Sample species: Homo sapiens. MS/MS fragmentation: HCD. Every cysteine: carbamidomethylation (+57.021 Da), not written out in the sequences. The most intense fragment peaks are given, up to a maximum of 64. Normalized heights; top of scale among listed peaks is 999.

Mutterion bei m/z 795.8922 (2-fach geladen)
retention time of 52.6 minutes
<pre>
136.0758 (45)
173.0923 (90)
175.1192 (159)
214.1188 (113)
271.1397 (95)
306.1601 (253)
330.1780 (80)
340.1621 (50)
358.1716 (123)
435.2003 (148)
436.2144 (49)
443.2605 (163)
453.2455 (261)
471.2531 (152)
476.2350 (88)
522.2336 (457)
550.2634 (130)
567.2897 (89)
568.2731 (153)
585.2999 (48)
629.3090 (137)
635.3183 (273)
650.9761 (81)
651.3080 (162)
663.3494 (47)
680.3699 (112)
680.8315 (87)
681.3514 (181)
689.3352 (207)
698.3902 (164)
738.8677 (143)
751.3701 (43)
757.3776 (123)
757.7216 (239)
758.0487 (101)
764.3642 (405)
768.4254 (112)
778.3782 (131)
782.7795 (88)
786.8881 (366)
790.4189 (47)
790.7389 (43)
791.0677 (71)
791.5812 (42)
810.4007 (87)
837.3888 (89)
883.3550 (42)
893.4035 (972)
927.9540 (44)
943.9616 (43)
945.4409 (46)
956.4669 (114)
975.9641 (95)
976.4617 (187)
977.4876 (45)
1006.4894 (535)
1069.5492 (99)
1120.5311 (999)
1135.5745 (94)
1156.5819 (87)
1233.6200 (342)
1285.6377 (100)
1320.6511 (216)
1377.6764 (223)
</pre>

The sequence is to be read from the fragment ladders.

The precursor m/z of 795.8922 at charge 2+ translates to a neutral mass of 1589.770 Da.

From a start of water plus a proton (19.018), the y ions read from the C-terminal end:
y1 175.1192: +156.1014 = R
y2 306.1601: +131.0409 = M
y3 435.2003: +129.0402 = E
y4 522.2336: +87.0333 = S
y5 635.3183: +113.0847 = L/I
y6 764.3642: +129.0459 = E
y7 893.4035: +129.0393 = E
y8 1006.4894: +113.0859 = L/I
y9 1120.5311: +114.0417 = N
y10 1233.6200: +113.0889 = L/I
y11 1320.6511: +87.0311 = S
y12 1377.6764: +57.0253 = G
Last y -> MH+ (whole peptide): 213.10 = maybe N + V; order not shown

b series, N-terminal residue first, counted from a proton (1.007):
b? 214.1188: +213.1115 = maybe G + R, or N + V; order not shown
b? 271.1397: +57.0209 = G
b? 358.1716: +87.0319 = S
b? 471.2531: +113.0815 = L/I
b? 585.2999: +114.0468 = N
b? 698.3902: +113.0903 = L/I
b? 956.4669: +258.0767 = tentatively E + E
b? 1069.5492: +113.0823 = L/I
b? 1156.5819: +87.0327 = S
b? 1285.6377: +129.0558 = E
From the last b ion to the whole peptide (MH+, less water): 287.13 = maybe M + R, or T + W; order not shown

So far the sequence reads <gap 213.1115>GSLNLEELSEMR, with masses in place of the unread parts. I and L are not distinguished.

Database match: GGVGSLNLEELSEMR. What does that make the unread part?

213.1115 = GGV (calculated 213.111)
Whole peptide: calculated 1589.772 Da, measured 1589.770.

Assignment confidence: high, 99%
Fragment assignments: y1 = 175.1192, b3 = 214.1188, b4 = 271.1397, y2 = 306.1601, a5 = 330.1780, b5-H2O = 340.1621, b5 = 358.1716, y3 = 435.2003, a6 = 443.2605, b6-H2O = 453.2455, b6 = 471.2531, y4 = 522.2336, b7-H2O = 567.2897, b7-NH3 = 568.2731, b7 = 585.2999, y5 = 635.3183, b8-H2O = 680.3699, y12-NH3++ = 680.8315, b8-NH3 = 681.3514, y12++ = 689.3352, b8 = 698.3902, y13++ = 738.8677, y6 = 764.3642, prec-H2O++ = 786.8881, b9-NH3 = 810.4007, y7 = 893.4035, b10 = 956.4669, y8 = 1006.4894, b11 = 1069.5492, y9 = 1120.5311, b12 = 1156.5819, y10 = 1233.6200, b13 = 1285.6377, y11 = 1320.6511, y12 = 1377.6764